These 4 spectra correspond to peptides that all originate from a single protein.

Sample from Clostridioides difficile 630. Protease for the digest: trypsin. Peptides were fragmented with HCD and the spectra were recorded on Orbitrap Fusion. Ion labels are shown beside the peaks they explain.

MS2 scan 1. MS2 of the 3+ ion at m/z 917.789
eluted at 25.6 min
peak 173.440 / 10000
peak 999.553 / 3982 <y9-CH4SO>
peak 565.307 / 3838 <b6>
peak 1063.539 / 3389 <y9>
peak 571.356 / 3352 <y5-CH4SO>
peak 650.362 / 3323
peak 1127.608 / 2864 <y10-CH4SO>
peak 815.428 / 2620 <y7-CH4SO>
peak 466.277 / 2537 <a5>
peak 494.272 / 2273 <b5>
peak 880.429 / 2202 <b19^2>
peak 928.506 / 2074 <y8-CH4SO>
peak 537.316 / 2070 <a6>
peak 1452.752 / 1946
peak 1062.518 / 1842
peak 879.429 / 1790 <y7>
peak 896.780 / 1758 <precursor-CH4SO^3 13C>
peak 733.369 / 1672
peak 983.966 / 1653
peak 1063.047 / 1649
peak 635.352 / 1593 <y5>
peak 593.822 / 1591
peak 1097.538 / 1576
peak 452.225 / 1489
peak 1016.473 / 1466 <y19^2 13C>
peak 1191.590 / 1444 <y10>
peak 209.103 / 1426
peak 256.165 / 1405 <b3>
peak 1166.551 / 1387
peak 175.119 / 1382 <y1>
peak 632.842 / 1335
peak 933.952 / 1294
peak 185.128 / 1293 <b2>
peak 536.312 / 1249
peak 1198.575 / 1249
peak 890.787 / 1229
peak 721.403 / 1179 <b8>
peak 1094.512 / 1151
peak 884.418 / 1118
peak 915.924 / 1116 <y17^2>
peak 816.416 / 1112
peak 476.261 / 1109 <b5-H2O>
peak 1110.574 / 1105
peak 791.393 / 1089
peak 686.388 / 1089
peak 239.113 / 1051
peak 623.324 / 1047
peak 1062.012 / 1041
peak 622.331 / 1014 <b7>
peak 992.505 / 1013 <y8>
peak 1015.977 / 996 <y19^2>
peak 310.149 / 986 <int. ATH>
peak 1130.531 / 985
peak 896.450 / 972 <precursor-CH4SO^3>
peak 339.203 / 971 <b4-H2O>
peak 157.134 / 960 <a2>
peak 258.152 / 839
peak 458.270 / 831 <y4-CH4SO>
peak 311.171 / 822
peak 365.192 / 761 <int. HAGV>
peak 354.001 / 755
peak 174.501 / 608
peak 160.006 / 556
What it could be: {"IAATHAGVTVGEDGGSHQAIEDISLM(ox)R": "90%"}

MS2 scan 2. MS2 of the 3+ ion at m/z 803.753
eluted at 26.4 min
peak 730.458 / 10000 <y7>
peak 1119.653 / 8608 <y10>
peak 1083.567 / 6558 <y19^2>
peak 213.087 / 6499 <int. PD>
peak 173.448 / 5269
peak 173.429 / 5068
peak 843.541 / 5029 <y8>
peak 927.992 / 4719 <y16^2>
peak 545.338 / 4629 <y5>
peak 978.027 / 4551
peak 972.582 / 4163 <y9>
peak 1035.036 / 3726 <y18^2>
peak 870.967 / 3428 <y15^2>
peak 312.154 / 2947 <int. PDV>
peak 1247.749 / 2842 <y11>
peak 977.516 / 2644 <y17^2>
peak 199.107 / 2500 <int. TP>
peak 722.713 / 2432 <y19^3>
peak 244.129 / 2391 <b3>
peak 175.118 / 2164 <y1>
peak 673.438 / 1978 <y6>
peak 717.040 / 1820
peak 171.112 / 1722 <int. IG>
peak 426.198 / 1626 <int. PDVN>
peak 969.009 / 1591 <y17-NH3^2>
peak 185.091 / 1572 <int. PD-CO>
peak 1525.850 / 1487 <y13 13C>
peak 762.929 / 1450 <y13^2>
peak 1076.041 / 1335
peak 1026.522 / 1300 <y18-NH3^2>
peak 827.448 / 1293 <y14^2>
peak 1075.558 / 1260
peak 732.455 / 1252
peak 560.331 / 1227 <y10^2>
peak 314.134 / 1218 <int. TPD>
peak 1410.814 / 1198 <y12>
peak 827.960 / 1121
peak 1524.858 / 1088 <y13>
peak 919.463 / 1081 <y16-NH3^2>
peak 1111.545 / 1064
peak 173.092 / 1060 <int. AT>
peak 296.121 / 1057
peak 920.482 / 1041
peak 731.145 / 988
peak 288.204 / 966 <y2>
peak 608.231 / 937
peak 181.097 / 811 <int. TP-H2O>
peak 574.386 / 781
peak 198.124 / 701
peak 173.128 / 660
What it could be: {"AATPDVNSENYKFEIGKGTVLR": "99%"}

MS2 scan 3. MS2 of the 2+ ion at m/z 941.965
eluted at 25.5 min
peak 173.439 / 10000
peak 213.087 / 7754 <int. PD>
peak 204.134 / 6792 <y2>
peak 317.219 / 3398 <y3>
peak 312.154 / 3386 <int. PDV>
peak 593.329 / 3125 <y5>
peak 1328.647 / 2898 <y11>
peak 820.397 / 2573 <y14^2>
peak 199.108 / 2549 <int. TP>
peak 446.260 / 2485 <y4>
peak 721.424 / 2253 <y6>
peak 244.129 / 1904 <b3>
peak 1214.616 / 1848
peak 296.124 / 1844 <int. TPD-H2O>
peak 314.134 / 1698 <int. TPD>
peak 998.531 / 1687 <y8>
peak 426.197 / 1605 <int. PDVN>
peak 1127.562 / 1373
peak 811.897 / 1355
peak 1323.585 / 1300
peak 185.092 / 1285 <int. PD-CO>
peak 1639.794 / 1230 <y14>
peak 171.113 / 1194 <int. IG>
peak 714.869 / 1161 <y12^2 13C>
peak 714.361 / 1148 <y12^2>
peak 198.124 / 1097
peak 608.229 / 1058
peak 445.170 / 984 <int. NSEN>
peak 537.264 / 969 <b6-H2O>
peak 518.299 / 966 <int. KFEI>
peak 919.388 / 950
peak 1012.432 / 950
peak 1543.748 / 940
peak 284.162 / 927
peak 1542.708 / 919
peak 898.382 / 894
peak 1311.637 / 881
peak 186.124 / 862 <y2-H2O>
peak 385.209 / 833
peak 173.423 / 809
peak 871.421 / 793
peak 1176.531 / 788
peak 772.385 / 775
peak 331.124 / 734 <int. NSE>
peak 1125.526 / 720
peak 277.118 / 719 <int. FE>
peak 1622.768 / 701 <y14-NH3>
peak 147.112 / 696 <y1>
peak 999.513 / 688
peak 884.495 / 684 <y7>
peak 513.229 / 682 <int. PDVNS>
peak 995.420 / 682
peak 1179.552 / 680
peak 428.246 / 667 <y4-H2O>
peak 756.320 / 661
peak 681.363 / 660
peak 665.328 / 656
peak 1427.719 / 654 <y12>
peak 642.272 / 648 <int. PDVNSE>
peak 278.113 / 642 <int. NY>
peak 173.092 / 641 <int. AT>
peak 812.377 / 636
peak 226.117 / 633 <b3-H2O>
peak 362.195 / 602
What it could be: {"AATPDVNSENYKFEIGK": "99%"}

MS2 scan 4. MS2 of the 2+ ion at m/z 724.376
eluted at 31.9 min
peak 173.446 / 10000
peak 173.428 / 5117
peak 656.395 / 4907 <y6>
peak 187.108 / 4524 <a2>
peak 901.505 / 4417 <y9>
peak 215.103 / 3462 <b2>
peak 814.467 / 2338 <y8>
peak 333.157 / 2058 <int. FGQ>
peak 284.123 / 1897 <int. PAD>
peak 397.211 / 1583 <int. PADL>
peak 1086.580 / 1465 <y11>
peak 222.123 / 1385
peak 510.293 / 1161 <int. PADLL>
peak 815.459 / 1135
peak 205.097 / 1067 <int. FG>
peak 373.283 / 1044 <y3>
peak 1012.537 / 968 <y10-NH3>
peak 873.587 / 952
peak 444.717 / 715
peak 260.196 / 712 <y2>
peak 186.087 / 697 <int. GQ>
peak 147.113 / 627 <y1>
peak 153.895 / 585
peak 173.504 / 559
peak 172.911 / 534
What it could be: {"DVFGQSGTPADLLK": "99%"}

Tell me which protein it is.
Transketolase, central and C-terminal (Sedoheptulose-7-phosphate:D-glyceraldehyde-3-phosphate glycolaldehydetransferase) (tkt', Q185J5).

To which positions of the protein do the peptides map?
IAATHAGVTVGEDGGSHQAIEDISLMR (100-126), AATPDVNSENYKFEIGK (163-179), AATPDVNSENYKFEIGKGTVLR (163-184), DVFGQSGTPADLLK (276-289).

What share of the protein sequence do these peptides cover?
They account for 63 of the protein's 306 residues (21%).